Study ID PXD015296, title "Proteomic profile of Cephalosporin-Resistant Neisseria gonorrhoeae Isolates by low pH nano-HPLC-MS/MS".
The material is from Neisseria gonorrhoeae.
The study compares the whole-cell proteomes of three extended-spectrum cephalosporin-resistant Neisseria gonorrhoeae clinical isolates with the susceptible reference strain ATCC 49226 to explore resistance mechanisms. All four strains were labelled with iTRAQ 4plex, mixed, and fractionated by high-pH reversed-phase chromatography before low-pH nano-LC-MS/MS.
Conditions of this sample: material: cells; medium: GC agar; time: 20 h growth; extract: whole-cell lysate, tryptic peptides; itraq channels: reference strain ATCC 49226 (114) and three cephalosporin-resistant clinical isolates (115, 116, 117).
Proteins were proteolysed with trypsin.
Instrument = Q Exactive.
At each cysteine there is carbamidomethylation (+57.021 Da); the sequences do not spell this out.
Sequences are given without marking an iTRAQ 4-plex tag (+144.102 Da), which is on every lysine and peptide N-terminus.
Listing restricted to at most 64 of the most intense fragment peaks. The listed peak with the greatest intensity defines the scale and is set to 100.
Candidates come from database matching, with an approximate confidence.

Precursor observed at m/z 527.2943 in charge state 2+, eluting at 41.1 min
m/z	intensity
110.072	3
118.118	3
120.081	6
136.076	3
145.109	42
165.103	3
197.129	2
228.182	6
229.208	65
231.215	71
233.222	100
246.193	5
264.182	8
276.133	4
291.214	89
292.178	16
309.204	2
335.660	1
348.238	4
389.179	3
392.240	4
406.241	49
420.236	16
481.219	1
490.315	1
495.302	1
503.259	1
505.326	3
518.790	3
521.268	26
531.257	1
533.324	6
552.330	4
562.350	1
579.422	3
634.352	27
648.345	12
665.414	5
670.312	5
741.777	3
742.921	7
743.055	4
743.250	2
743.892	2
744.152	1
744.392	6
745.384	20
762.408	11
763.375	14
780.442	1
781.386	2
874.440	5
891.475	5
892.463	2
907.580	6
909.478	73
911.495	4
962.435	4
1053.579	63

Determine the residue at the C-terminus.
K, that is, lysine.

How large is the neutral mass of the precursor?
Using (m/z − 1.00728) × 2, the mass is 1052.574 Da.

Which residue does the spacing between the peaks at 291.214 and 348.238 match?
The peaks are 57.024 apart, matching glycine (G) with residue mass 57.021.

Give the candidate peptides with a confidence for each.
EDLGFGK, 99%

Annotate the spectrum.
291.214 y1, 348.238 y2, 495.302 y3, 552.330 y4, 665.414 y5, 780.442 y6, 389.179 b2, 763.375 b6, 518.790 p-NH3 2+, 1053.579 p, 120.081 Imm-F, 145.109 intact tag

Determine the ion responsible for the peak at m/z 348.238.
For m/z 348.238, the assignment is y2: the last 2 residues (GK), charge 1+.

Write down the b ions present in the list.
b2 and b6.

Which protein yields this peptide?
Hybrid peroxiredoxin hyPrx5 (E8M63_09815, A0A1D3ETN3), residues 118 to 124; the same sequence is also encoded elsewhere (other genes: 1).

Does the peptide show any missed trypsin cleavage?
No, none.